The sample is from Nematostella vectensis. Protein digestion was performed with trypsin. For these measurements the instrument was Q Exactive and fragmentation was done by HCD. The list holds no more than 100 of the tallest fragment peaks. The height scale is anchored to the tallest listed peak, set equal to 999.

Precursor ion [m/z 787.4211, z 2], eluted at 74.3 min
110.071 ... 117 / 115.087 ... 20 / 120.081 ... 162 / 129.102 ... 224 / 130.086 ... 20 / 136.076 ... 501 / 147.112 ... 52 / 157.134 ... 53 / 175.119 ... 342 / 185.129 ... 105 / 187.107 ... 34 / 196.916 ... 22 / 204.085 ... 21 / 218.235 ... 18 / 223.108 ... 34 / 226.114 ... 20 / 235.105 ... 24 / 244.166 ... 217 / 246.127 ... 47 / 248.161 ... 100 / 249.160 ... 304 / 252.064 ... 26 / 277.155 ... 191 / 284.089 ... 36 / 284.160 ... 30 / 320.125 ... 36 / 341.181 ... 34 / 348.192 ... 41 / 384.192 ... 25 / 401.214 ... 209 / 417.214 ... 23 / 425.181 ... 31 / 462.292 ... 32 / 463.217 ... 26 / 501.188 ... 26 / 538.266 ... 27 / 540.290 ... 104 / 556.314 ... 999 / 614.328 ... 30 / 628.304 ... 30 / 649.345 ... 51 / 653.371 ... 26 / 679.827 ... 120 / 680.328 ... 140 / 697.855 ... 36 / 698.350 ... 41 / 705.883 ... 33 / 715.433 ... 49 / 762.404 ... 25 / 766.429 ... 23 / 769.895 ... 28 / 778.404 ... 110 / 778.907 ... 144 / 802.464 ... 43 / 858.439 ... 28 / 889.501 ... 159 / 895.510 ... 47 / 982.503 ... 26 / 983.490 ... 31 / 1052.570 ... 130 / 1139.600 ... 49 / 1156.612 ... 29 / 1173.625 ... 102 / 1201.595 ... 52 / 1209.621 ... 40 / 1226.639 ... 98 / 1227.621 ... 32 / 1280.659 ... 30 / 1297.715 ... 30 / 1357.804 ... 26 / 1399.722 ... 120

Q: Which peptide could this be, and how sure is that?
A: YLADAQELIRPER, confident, 99%

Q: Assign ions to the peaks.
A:
imm Y	136.076
int LA-CO	157.134
y1	175.119
int LA	185.129
a2	249.160
b2	277.155
b3	348.192
y3-NH3	384.192
y3	401.214
b4	463.217
y4-NH3	540.290
y9++	556.314
y11++	649.345
y5-NH3	653.371
y12++	705.883
prec-NH3++	778.907
b10	1173.625
y10-NH3	1209.621
y10	1226.639
y11-NH3	1280.659
b12	1399.722

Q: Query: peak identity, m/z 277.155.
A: The ion at m/z 277.155 is b2, corresponding to the first 2 residues (YL), charge 1+.

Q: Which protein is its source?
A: DNA replication licensing factor MCM6 (NEMVEDRAFT_v1g192492, A7SQR1), residues 40 to 52.

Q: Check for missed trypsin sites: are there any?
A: The peptide contains none.